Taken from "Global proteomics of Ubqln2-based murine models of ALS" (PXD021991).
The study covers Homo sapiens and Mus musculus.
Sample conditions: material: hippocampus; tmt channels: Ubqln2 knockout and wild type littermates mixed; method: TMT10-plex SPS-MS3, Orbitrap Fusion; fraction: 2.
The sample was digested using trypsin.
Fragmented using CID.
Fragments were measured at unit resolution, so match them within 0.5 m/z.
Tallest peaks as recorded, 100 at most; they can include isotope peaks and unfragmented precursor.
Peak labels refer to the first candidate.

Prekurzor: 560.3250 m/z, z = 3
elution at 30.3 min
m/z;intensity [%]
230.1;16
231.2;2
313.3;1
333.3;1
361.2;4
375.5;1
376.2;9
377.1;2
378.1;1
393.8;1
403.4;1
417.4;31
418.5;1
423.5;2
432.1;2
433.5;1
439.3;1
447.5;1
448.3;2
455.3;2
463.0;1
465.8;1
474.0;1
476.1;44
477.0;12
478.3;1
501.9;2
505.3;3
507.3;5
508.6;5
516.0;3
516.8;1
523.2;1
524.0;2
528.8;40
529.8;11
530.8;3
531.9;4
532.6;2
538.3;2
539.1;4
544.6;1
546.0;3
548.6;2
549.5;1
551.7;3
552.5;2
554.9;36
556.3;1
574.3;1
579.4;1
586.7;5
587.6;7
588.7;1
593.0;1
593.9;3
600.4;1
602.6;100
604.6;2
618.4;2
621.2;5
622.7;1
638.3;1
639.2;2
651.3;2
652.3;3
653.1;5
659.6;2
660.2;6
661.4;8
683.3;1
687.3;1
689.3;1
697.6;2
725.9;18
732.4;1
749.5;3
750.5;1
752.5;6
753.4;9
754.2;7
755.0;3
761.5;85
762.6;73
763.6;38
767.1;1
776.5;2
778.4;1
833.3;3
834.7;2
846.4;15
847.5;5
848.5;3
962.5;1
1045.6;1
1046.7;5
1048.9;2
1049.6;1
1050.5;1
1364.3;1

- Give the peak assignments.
  - y1 +K(+229.16), 376.2
- y2 +M, 507.3
- y3 +N, 621.2
- y4 +Q, 749.5
- y5 +P, 846.4
- y6²⁺ +K(+229.16), 602.6
- b1 +(+229.16)-M, 361.2
- b2 +D, 476.1
- b3²⁺ +K(+229.16), 417.4
- b6²⁺ +PQN, 586.7
- b7²⁺ +M, 652.3
- a2, 448.3
- y1 isotope, 377.1
- b2 isotope, 477.0
- y4 isotope, 750.5
- y5 isotope, 847.5

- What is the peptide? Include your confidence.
  (+229.16)-MDK(+229.16)PQNMK(+229.16), 99%

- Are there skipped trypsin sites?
  Count: 0.

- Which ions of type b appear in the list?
  b1, b2, b3, b6 and b7.

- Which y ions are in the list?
  y1, y2, y3, y4, y5 and y6.

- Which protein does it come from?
  Calcium-dependent secretion activator 1 (CADPS, Q9ULU8, Homo sapiens), residues 516 to 523 (not unique: other genes encoding it, 1).